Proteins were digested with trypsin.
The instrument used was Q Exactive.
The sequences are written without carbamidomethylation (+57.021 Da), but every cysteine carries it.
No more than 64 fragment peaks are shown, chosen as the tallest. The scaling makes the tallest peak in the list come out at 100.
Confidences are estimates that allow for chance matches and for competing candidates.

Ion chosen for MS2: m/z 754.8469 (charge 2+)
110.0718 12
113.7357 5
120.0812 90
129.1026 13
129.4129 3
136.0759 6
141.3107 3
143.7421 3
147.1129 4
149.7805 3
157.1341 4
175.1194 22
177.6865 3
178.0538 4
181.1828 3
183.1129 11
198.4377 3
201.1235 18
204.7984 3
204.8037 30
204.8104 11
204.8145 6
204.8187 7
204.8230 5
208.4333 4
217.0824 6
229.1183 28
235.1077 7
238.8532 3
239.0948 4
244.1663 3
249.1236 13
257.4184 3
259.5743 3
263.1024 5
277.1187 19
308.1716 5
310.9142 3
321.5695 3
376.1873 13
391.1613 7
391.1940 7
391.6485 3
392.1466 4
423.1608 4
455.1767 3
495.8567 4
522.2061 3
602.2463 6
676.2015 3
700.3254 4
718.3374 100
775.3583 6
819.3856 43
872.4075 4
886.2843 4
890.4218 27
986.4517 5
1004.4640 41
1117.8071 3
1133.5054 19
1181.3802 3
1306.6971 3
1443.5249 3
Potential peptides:
#1 LDFENATPTESER - near certain, 99%
Chemical formula: C63H97N17O26; Calculated mass: 1507.6791 Da; Precursor error: +0.1 ppm; Intensity explained: 69%; Cleavages seen: 8 of 12; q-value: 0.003; Observed mass: 1507.679 Da; Cleavage: one end was not made by the enzyme; Order not fixed by the main ion series: L1-D2, P8-E10, S11-E12
Peaks accounted for:
- 120.0812: immonium F
- 175.1194: y_1
- 201.1235: a_2
- 217.0824: internal ES
- 229.1183: b_2
- 235.1077: internal DF-CO
- 249.1236: internal FE-CO
- 263.1024: internal DF
- 277.1187: internal FE
- 376.1873: b_3
- 391.1613: internal FEN
- 391.1940: y_3
- 392.1466: internal DFE
- 602.2463: b_5-NH3
- 700.3254: y_6-H2O
- 718.3374: y_6
- 819.3856: y_7
- 872.4075: y_8-H2O
- 890.4218: y_8
- 986.4517: y_9-H2O
- 1004.4640: y_9
- 1133.5054: y_10